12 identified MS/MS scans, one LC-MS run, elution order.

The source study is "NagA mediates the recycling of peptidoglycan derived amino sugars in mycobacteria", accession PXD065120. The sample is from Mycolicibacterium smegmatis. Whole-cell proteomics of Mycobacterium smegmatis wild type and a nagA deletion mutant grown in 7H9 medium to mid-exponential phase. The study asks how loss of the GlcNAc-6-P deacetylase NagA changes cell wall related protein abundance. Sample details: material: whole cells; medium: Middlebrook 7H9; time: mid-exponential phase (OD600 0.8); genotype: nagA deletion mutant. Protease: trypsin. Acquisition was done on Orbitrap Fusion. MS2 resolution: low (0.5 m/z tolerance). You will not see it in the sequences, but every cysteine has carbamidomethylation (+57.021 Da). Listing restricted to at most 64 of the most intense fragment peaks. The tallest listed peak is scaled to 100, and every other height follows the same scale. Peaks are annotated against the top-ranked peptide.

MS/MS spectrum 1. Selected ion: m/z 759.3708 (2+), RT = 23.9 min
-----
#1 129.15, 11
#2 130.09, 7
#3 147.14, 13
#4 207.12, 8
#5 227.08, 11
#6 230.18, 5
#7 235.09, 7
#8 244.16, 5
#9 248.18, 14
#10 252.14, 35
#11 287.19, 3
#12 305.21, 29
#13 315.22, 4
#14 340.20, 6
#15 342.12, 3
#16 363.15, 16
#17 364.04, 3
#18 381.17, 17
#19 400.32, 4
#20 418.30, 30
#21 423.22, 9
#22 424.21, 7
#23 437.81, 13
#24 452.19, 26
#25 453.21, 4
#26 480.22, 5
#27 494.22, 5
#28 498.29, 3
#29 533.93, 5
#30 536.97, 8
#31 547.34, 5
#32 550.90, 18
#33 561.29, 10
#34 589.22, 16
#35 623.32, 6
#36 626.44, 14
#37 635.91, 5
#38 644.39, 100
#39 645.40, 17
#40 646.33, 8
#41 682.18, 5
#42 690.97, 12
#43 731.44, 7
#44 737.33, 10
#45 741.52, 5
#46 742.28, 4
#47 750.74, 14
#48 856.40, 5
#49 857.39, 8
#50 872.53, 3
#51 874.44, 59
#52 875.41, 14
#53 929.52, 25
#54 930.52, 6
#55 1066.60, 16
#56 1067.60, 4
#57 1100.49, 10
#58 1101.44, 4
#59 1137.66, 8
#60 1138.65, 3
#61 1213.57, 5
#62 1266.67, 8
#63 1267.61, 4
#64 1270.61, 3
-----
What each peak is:
  147.14 y1 +K
  248.18 y2 +T
  305.21 y3 +G
  418.30 y4 +L
  547.34 y5 +E
  644.39 y6 +P
  872.53 y8 +ID
  929.52 y9 +G
  1066.60 y10 +H
  533.93 y10^2
  1137.66 y11 +A
  1266.67 y12 +E
  690.97 y13^2 +N
  252.14 b2 +HN
  381.17 b3 +E
  452.19 b4 +A
  589.22 b5 +H
  646.33 b6 +G
  874.44 b8 +ID
  437.81 b8^2
  1100.49 b10 +PE
  550.90 b10^2
  1213.57 b11 +L
  1270.61 b12 +G
  129.15 y1-H2O
  230.18 y2-H2O
  287.19 y3-H2O
  400.32 y4-H2O
  626.44 y6-H2O
  235.09 b2-NH3
  363.15 b3-H2O
  856.40 b8-H2O
  857.39 b8-NH3
  561.29 a5
  731.44 a7
  364.04 b3-H2O 13C
  453.21 b4 13C
  645.40 y6 13C
  875.41 b8 13C
  930.52 y9 13C
  1067.60 y10 13C
  1101.44 b10 13C
  1138.65 y11 13C
  1267.61 y12 13C
Proposed peptide: HNEAHGIDPELGTK, 0.99
Mods: none | Error: +0.0 ppm | Explained intensity: 83% | Backbone bonds with an ion: 12 of 13 | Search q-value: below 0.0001 | Taxon: Mycolicibacterium smegmatis | Order not fixed by the main ion series: I7-D8

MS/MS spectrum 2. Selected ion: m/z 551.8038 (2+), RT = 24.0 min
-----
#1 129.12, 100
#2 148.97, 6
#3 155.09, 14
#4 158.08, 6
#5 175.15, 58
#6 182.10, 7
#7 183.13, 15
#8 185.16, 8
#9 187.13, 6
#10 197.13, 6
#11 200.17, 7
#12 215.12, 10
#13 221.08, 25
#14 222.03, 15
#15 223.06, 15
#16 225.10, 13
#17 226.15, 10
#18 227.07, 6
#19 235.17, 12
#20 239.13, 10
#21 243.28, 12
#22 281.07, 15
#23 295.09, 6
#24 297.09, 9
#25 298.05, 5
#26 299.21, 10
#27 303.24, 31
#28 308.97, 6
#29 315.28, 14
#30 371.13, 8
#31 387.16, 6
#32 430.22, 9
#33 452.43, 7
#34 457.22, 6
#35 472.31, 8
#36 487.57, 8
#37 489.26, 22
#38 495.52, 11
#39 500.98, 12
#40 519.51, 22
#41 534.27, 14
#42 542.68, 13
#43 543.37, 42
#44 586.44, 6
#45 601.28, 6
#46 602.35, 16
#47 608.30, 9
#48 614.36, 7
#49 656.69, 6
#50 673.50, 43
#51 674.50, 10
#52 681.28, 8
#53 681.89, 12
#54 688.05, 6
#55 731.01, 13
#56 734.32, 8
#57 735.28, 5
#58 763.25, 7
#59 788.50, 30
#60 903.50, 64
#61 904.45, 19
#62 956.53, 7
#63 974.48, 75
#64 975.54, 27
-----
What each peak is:
  175.15 y1 +R
  303.24 y2 +K
  489.26 y3 +W
  602.35 y4 +L
  673.50 y5 +A
  788.50 y6 +D
  903.50 y7 +D
  452.43 y7^2
  974.48 y8 +A
  200.17 b2 +KA
  315.28 b3 +D
  430.22 b4 +D
  614.36 b6 +AL
  158.08 y1-NH3
  472.31 y3-NH3
  956.53 y8-H2O
  182.10 b2-H2O
  183.13 b2-NH3
  297.09 b3-H2O
  586.44 a6
  542.68 precursor-H2O^2
  674.50 y5 13C
  904.45 y7 13C
  975.54 y8 13C
Proposed peptide: KADDALWKR, 0.99
Mods: none | Error: -0.0 ppm | Explained intensity: 50% | Backbone bonds with an ion: 8 of 8 | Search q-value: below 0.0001 | Taxon: Mycolicibacterium smegmatis | Order not fixed by the main ion series: none

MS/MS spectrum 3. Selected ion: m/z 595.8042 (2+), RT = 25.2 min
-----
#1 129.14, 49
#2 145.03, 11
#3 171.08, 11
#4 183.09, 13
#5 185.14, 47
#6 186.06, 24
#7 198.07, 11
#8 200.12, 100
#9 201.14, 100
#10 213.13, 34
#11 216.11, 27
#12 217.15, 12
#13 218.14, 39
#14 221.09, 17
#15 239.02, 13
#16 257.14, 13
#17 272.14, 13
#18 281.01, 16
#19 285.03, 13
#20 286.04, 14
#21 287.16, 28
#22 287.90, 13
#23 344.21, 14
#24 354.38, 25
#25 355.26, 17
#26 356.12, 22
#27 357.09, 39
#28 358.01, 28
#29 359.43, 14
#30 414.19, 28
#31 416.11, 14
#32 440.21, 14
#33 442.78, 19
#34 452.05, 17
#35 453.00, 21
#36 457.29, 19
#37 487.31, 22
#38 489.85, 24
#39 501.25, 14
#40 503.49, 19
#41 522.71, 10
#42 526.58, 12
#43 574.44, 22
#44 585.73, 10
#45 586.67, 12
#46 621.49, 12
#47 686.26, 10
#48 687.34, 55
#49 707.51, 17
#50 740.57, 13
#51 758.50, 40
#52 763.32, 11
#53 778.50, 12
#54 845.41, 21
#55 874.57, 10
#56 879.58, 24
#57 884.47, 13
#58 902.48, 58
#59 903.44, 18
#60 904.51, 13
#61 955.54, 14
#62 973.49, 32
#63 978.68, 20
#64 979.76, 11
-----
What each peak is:
  218.14 y2 +QA
  216.11 b2 +KS
  287.16 b3 +A
  687.34 b7
  758.50 b8 +A
  845.41 b9 +S
  902.48 b10 +G
  973.49 b11 +A
  200.12 y2-H2O
  272.14 y3-NH3
  198.07 b2-H2O
  884.47 b10-H2O
  955.54 b11-H2O
  416.11 b4 or y5-NH3
  586.67 precursor-H2O^2
  903.44 b10 13C
Proposed peptide: KSAEASLASGAQA, 0.99
Mods: none | Error: -0.0 ppm | Explained intensity: 34% | Backbone bonds with an ion: 7 of 12 | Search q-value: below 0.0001 | Taxon: Mycolicibacterium smegmatis | Order not fixed by the main ion series: K1-S2, E4-L7, Q12-A13

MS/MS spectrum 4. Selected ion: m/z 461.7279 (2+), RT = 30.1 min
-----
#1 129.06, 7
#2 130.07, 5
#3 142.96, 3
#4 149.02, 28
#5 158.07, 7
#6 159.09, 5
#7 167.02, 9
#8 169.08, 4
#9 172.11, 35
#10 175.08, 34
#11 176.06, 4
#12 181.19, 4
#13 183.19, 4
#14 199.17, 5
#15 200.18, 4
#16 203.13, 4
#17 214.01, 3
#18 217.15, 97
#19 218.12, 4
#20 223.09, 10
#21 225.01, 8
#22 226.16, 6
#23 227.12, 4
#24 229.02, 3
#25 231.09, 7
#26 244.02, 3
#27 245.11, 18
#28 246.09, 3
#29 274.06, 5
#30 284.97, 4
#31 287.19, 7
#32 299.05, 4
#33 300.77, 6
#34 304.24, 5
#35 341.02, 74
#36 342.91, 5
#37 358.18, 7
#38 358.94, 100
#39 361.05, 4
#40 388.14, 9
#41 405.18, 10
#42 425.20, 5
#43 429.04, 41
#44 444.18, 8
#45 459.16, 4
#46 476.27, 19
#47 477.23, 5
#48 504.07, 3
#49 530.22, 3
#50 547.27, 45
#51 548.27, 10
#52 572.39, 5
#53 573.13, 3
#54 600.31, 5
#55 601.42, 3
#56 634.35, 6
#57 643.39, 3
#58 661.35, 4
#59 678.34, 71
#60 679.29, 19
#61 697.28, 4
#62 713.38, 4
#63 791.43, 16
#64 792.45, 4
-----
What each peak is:
  175.08 y1 +R
  304.24 y2 +E
  405.18 y3 +T
  476.27 y4 +A
  547.27 y5 +A
  678.34 y6 +M
  791.43 y7 +L
  245.11 b2 +ML
  158.07 y1-NH3
  287.19 y2-NH3
  388.14 y3-NH3
  459.16 y4-NH3
  530.22 y5-NH3
  661.35 y6-NH3
  358.18 b3-H2O
  217.15 a2
  477.23 y4 13C
  548.27 y5 13C
  679.29 y6 13C
  792.45 y7 13C
Proposed peptide: MLMAATER, 0.99
Mods: none | Error: +0.0 ppm | Explained intensity: 46% | Backbone bonds with an ion: 7 of 7 | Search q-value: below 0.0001 | Taxon: Mycolicibacterium smegmatis | Order not fixed by the main ion series: none

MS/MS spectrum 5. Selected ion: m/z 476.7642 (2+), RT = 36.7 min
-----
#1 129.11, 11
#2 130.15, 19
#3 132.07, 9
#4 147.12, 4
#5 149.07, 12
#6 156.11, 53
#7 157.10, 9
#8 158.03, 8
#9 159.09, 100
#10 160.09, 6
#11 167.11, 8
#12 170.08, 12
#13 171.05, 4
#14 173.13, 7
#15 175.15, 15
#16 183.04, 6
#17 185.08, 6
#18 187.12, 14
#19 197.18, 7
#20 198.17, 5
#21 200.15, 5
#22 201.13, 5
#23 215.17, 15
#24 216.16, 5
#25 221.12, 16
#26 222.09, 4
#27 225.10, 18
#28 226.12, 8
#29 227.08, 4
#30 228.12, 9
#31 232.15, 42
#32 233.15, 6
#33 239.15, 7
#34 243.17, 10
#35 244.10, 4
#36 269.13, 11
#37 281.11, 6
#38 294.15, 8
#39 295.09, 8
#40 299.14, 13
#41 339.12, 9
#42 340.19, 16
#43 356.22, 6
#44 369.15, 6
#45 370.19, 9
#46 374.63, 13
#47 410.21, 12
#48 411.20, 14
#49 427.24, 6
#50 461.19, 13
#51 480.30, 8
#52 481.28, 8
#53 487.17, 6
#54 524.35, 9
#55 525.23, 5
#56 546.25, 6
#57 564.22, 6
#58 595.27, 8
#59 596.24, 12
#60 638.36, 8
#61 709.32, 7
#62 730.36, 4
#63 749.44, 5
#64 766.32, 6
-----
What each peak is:
  156.11 y1 +H
  269.13 y2 +L
  340.19 y3 +A
  524.35 y5 +LA
  638.36 y6 +N
  766.32 y7 +Q
  187.12 b2 +SV
  749.44 y7-NH3
  595.27 b6-H2O
  596.24 b6-NH3
  159.09 a2
  411.20 y4 or b4-H2O
Proposed peptide: SVQNLAALH, 0.99
Mods: none | Error: +0.1 ppm | Explained intensity: 36% | Backbone bonds with an ion: 6 of 8 | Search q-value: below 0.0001 | Taxon: Mycolicibacterium smegmatis | Order not fixed by the main ion series: S1-V2, L5-A6

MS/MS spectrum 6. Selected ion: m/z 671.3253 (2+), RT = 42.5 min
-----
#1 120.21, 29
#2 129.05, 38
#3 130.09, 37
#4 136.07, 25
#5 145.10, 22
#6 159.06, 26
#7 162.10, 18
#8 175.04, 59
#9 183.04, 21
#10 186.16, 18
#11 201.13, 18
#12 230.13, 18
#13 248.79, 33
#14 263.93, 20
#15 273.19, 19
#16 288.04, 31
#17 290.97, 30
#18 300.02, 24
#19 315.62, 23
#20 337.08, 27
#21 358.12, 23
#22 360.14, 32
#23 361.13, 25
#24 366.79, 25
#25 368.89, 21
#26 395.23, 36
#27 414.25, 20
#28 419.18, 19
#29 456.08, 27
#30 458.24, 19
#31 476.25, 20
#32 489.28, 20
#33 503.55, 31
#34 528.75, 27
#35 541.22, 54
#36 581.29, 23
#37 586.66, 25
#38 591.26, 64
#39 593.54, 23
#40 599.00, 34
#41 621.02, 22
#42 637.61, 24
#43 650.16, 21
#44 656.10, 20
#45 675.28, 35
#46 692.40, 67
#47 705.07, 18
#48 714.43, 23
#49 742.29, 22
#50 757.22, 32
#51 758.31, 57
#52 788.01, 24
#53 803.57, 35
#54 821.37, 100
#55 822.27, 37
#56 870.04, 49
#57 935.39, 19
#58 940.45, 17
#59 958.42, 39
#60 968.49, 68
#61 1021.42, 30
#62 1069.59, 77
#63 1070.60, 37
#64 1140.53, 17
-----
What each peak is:
  175.04 y1 +R
  395.23 y3 +GY
  591.26 y5 +PV
  692.40 y6 +T
  821.37 y7 +E
  968.49 y8 +F
  1069.59 y9 +T
  145.10 b2 +SG
  273.19 b3 +Q
  650.16 b6 +TFE
  476.25 y4-H2O
  120.21 imm F
  136.07 imm Y
  822.27 y7 13C
  1070.60 y9 13C
Proposed peptide: SGQTFETPVGYR, 0.99
Mods: none | Error: -0.0 ppm | Explained intensity: 34% | Backbone bonds with an ion: 8 of 11 | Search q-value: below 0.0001 | Taxon: Mycolicibacterium smegmatis | Order not fixed by the main ion series: S1-G2, P8-V9, G10-Y11

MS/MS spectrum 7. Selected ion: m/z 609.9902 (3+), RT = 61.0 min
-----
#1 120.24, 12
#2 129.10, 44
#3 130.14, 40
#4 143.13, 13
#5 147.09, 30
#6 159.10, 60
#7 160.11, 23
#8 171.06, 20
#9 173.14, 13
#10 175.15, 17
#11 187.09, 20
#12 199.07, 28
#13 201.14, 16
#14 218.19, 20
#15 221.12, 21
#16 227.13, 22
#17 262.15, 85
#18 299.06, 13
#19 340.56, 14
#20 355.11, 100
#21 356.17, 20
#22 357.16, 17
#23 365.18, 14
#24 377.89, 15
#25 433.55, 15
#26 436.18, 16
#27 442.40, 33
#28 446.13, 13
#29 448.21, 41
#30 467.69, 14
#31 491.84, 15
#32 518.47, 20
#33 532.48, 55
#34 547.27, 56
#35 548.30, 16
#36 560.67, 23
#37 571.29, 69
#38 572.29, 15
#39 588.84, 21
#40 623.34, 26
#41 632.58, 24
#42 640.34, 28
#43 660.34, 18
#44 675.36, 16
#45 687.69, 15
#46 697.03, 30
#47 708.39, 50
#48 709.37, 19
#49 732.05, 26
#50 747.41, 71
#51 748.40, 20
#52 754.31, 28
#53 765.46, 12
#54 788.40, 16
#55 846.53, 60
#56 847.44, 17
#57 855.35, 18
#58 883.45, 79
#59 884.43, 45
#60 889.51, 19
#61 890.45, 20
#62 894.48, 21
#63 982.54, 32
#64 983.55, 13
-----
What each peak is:
  175.15 y1 +R
  262.15 y2 +S
  448.21 y4 +AD
  547.27 y5 +V
  660.34 y6 +L
  747.41 y7 +S
  846.53 y8 +V
  640.34 b6
  754.31 b7 +N
  377.89 b7^2
  883.45 b8 +E
  442.40 b8^2
  982.54 b9 +V
  491.84 b9^2
  227.13 b2-NH3
  623.34 b6-NH3
  532.48 b10-H2O^2
  548.30 y5 13C
  748.40 y7 13C
  847.44 y8 13C
  884.43 b8 13C
  983.55 b9 13C
Proposed peptide: SRLPADNEVVSLVADSR, 0.99
Mods: none | Error: +0.1 ppm | Explained intensity: 43% | Backbone bonds with an ion: 10 of 16 | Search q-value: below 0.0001 | Taxon: Mycolicibacterium smegmatis | Order not fixed by the main ion series: S1-D6, A14-D15

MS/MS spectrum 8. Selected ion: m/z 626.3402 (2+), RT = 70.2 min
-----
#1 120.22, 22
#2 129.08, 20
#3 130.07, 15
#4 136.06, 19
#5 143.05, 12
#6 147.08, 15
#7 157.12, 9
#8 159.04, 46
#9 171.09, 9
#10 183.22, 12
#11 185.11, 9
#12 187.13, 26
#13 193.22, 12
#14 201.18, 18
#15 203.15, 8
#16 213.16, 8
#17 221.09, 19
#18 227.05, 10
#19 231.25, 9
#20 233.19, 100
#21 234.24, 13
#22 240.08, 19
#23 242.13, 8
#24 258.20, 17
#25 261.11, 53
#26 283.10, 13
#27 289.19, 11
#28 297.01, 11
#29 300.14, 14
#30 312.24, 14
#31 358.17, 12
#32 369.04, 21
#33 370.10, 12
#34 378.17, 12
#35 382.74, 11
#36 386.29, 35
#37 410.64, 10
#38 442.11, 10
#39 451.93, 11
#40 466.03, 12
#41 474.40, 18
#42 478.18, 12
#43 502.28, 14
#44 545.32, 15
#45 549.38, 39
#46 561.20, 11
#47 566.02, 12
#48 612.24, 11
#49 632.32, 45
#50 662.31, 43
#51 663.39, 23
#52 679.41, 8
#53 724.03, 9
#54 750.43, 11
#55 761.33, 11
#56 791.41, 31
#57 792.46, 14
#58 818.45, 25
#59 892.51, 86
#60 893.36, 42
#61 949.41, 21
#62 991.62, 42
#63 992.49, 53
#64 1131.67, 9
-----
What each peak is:
  289.19 y3 +GGR
  386.29 y4 +P
  549.38 y5 +Y
  662.31 y6 +I
  791.41 y7 +E
  892.51 y8 +T
  991.62 y9 +V
  261.11 b2 +FI
  157.12 y1-H2O
  233.19 a2
  136.06 imm Y
  663.39 y6 13C
  792.46 y7 13C
  893.36 y8 13C
Proposed peptide: FIVTEIYPGGR, 0.99
Mods: none | Error: -0.1 ppm | Explained intensity: 41% | Backbone bonds with an ion: 7 of 10 | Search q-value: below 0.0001 | Taxon: Mycolicibacterium smegmatis | Order not fixed by the main ion series: F1-I2, G9-R11

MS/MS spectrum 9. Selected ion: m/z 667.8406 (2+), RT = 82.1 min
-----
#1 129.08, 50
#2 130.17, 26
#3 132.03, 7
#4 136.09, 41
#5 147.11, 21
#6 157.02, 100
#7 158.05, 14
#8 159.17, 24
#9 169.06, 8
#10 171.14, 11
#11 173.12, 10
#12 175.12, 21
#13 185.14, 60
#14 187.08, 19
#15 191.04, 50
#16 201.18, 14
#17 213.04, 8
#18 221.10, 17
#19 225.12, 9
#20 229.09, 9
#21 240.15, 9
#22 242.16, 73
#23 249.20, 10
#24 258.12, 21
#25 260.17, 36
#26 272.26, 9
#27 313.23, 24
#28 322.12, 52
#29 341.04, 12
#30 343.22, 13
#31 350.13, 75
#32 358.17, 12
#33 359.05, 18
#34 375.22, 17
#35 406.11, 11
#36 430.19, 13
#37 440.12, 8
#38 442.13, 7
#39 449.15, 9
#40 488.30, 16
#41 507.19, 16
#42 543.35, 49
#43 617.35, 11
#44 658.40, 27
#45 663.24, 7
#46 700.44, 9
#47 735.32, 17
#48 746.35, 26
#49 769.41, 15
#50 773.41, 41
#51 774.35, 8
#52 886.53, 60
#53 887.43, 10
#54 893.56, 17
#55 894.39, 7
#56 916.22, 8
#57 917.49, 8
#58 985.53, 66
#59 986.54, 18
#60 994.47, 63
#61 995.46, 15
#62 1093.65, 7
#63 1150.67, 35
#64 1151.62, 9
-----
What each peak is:
  175.12 y1 +R
  343.22 y3 +PA
  430.19 y4 +S
  543.35 y5 +I
  272.26 y5^2
  658.40 y6 +D
  773.41 y7 +D
  886.53 y8 +I
  985.53 y9 +V
  350.13 b2 +YW
  449.15 b3 +V
  229.09 y2-NH3
  322.12 a2
  159.17 imm W
  986.54 y9 13C
Proposed peptide: YWVIDDISPAR, 0.99
Mods: none | Error: -0.0 ppm | Explained intensity: 32% | Backbone bonds with an ion: 8 of 10 | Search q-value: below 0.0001 | Taxon: Mycolicibacterium smegmatis | Order not fixed by the main ion series: Y1-W2, P9-A10

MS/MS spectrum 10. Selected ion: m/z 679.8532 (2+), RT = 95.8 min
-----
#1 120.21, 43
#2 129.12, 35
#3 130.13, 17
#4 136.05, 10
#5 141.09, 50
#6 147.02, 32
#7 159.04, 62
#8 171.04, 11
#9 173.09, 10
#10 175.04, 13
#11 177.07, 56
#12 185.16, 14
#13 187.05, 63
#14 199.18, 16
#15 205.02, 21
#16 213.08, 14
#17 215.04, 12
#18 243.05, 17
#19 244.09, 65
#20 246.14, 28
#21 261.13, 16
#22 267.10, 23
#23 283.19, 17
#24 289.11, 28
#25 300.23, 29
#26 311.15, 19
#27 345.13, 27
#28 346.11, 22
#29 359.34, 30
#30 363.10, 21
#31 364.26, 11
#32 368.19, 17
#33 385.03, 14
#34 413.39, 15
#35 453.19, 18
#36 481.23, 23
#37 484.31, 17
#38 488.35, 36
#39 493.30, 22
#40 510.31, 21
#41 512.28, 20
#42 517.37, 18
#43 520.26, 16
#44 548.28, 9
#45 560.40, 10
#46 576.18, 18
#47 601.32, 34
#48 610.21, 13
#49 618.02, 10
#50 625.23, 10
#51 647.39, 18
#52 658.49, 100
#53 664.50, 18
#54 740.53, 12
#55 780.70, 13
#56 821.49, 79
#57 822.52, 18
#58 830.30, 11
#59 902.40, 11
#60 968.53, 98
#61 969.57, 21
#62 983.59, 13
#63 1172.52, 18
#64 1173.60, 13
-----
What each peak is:
  147.02 y1 +K
  246.14 y2 +V
  359.34 y3 +L
  488.35 y4 +E
  601.32 y5 +I
  658.49 y6 +G
  821.49 y7 +Y
  968.53 y8 +F
  1172.52 y10 +GF
  187.05 b2 +GE
  244.09 b3 +G
  129.12 y1-H2O
  520.26 b5-H2O
  159.04 a2
  363.10 a4
  510.31 a5
  120.21 imm F
  136.05 imm Y
  822.52 y7 13C
  969.57 y8 13C
  1173.60 y10 13C
Proposed peptide: GEGFFYGIELVK, 0.99
Mods: none | Error: +0.0 ppm | Explained intensity: 52% | Backbone bonds with an ion: 10 of 11 | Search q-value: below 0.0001 | Order not fixed by the main ion series: G1-E2

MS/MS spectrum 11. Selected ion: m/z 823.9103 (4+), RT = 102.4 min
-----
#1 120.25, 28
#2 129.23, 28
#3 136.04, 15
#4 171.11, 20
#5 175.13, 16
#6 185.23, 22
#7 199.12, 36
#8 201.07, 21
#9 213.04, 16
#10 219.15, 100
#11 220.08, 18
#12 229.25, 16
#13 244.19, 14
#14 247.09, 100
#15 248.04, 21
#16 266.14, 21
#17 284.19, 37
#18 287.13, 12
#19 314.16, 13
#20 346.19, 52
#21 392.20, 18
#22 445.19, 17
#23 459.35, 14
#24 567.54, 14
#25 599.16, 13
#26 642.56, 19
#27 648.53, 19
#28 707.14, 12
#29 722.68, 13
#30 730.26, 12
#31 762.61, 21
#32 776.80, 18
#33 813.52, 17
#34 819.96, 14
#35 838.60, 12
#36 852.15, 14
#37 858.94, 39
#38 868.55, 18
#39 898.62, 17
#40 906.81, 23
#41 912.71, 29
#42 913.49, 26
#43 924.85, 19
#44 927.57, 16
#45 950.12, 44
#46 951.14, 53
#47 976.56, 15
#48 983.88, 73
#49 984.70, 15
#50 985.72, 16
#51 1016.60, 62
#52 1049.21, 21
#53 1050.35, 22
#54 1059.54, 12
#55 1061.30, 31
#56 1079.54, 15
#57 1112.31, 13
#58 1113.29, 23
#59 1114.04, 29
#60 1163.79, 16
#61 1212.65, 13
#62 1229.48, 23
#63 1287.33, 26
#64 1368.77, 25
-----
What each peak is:
  284.19 y2 +HK
  199.12 y3^2 +I
  567.54 y5 +LG
  648.53 y11^2
  762.61 y13^2 +LD
  1049.21 y18^2
  1113.29 y19^2 +K
  1163.79 y20^2 +T
  1229.48 y21^2 +M
  912.71 y23^3 +YD
  950.12 y24^3 +L
  1016.60 y26^3 +VV
  247.09 b2 +VF
  346.19 b3 +V
  445.19 b4 +V
  266.14 y2-H2O
  219.15 a2
  120.25 imm F
  136.04 imm Y
Proposed peptide: VFVVLYDMTKEDEEALDRWEGAELGIHK, 0.99
Mods: none | Error: -0.0 ppm | Explained intensity: 43% | Backbone bonds with an ion: 13 of 27 | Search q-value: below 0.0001 | Taxon: Mycolicibacterium smegmatis | Order not fixed by the main ion series: V1-F2, Y6-D7, E11-A15, L16-D17, R18-E23, L24-G25, H27-K28

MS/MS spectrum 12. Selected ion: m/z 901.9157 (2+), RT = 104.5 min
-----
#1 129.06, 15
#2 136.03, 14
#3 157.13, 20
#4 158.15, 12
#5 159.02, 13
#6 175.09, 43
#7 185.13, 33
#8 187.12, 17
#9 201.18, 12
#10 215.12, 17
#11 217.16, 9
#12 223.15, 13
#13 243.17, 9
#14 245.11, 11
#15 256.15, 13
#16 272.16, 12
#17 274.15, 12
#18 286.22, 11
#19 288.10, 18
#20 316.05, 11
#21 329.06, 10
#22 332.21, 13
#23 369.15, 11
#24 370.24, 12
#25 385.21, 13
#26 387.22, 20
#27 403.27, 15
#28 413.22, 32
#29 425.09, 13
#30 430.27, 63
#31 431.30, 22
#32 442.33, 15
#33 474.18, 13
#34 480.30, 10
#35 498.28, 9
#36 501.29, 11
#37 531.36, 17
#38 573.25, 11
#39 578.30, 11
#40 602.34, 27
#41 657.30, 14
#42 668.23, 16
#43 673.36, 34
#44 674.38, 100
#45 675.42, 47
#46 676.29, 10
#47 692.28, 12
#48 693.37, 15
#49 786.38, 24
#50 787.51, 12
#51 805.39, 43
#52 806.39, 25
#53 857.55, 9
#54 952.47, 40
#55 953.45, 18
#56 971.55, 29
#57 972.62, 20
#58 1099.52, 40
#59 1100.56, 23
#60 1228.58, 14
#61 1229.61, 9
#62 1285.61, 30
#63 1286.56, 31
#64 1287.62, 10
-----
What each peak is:
  175.09 y1 +R
  430.27 y4 +PGT
  674.38 y6 +PF
  805.39 y7 +M
  952.47 y8 +F
  1099.52 y9 +F
  1228.58 y10 +E
  1285.61 y11 +G
  185.13 b2 +LA
  272.16 b3 +S
  387.22 b4 +D
  413.22 y4-NH3
  657.30 y6-NH3
  369.15 b4-H2O
  157.13 a2 or y1-H2O
  431.30 y4 13C
  675.42 y6 13C
  806.39 y7 13C
  953.45 y8 13C
  1100.56 y9 13C
  1229.61 y10 13C
Proposed peptide: LASDMGEFFMPFPGTR, 0.99
Mods: none | Error: +0.0 ppm | Explained intensity: 51% | Backbone bonds with an ion: 11 of 15 | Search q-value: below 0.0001 | Taxon: Mycolicibacterium smegmatis | Order not fixed by the main ion series: L1-A2, P11-F12, P13-T15